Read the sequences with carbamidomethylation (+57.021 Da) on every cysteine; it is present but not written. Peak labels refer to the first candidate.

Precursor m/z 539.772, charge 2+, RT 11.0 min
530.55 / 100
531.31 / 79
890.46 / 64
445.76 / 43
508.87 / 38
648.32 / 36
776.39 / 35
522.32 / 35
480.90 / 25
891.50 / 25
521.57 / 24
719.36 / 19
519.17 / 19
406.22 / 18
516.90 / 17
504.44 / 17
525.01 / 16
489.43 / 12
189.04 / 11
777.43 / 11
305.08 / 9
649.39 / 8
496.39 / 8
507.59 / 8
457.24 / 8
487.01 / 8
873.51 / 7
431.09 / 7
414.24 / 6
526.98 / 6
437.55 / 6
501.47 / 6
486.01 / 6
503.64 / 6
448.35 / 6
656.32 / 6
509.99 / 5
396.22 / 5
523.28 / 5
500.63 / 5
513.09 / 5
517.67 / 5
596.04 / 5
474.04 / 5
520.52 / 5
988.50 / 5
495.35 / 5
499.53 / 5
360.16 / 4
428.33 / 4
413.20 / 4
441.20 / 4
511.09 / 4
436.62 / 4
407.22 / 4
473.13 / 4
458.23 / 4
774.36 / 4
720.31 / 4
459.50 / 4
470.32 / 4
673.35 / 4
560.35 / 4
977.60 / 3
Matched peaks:
| m/z | ion |
|---|---|
| 305.08 | y3 |
| 406.22 | y4 |
| 519.17 | y5 |
| 648.32 | y6 |
| 719.36 | y7 |
| 776.39 | y8 |
| 890.46 | y9 |
| 445.76 | y9++ |
| 977.60 | y10 |
| 489.43 | y10++ |
| 189.04 | b2 |
| 360.16 | b4 |
| 431.09 | b5 |
| 560.35 | b6 |
| 673.35 | b7 |
| 774.36 | b8 |
| 413.20 | b5-H2O |
| 656.32 | b7-NH3 |
| 530.55 | parent-H2O++ |
| 407.22 | y4 iso1 |
| 649.39 | y6 iso1 |
| 720.31 | y7 iso1 |
| 777.43 | y8 iso1 |
| 891.50 | y9 iso1 |
Proposed peptide: TSNGAEITGTK (99%)
Calculated monoisotopic mass: 1077.5302 Da
Matched intensity: 52%
Precursor neutral mass: 1077.529 Da
Termini: one end was not made by the enzyme
Residues whose order the peaks leave open: G9-K11

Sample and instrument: This one is from Bacillus subtilis subsp. subtilis str. 168. Sample conditions: strain: 168 trp+; material: cells (intracellular proteins); extract: Lys-C digest; method: LTQ Orbitrap Elite, CID. Fragmented using CID. MS2 resolution: low (0.5 m/z tolerance).